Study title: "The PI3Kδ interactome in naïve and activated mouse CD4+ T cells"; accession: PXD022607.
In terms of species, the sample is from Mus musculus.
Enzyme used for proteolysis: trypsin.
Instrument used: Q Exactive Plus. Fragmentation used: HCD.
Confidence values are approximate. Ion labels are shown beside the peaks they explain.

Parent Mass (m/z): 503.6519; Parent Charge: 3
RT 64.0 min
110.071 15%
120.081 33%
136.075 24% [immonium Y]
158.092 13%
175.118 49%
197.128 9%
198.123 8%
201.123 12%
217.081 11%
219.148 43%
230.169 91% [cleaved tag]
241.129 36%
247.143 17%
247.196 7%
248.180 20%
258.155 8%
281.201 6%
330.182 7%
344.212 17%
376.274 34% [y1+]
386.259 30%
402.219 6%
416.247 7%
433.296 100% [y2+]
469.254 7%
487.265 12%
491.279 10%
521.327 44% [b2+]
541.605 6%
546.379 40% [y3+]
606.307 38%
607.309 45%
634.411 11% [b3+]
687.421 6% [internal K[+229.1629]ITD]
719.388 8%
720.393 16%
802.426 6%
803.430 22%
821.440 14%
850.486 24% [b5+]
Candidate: YK[+229.1629]ITDIIGK[+229.1629]
Certainty: near certain, 99%
Modifications: a TMT 6/10/11-plex tag on K2 and a TMT 6/10/11-plex tag on K9
Precursor mass error: -2.7 ppm
Bonds covered: 6 of 8
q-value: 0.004
Organism: Mus musculus